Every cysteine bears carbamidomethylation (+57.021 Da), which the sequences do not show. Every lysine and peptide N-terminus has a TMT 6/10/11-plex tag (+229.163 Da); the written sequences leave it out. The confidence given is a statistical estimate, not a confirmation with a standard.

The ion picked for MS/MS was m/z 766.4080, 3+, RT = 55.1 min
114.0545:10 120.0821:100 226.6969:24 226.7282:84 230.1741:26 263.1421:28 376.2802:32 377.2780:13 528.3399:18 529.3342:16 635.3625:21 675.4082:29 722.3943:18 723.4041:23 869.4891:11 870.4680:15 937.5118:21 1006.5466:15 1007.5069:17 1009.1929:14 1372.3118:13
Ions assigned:
376.28  y(1) +K
635.36  y(4) +GSD
722.39  y(5) +S
528.34  b(3) +IGQ
675.41  b(4) +F
937.51  b(6) +FD
1007.51  b(7)-NH3
120.08  Imm-F
230.17  whole tag
377.28  y(1) iso1
Top candidate: IGQFFDSVGTFFSGSDK
Chance of being right: 90%
Other possibilities: n/a
Modifications: only the fixed ones
Elemental formula: C101[13C]8H159N21[15N]2O31
Calculated mass: 2296.1781 Da
Precursor error: +10.5 ppm
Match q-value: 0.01
Neutral mass: 2296.202 Da

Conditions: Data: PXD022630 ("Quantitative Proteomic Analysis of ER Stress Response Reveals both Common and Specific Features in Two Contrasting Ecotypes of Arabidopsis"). The sample is from Arabidopsis thaliana. Experimental condition: material: whole seedlings. Cleavage enzyme: trypsin. For these measurements the instrument was Q Exactive and fragmentation was done by HCD.